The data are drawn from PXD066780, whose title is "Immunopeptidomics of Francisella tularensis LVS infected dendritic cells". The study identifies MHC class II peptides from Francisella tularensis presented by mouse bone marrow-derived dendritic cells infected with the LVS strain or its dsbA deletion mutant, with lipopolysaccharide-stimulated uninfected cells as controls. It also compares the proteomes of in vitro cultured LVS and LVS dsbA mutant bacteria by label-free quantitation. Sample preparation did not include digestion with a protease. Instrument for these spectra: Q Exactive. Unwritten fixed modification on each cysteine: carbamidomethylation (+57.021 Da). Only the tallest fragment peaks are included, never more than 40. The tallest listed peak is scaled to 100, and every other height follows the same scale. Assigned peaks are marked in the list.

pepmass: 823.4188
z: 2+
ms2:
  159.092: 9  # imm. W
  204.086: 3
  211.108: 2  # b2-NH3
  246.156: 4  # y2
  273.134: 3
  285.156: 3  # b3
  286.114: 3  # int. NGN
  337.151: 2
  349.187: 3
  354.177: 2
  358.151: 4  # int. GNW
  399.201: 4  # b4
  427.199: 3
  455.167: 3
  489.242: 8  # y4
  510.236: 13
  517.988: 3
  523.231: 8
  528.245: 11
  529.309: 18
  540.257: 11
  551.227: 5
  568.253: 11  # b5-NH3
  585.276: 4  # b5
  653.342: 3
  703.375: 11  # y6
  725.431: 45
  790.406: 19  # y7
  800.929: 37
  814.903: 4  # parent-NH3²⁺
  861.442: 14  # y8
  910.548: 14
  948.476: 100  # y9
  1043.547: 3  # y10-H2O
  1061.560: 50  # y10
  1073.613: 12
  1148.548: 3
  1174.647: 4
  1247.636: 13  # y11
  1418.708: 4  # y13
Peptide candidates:
- INGNWISASTINEAR (0.99)
Calculated monoisotopic mass: 1644.8220 Da
Mass error: +0.6 ppm
Share of listed intensity explained: 57%
Source protein: Programmed cell death protein 4 (Pdcd4, Q61823)
Location: 40-54
Taxon: Mus musculus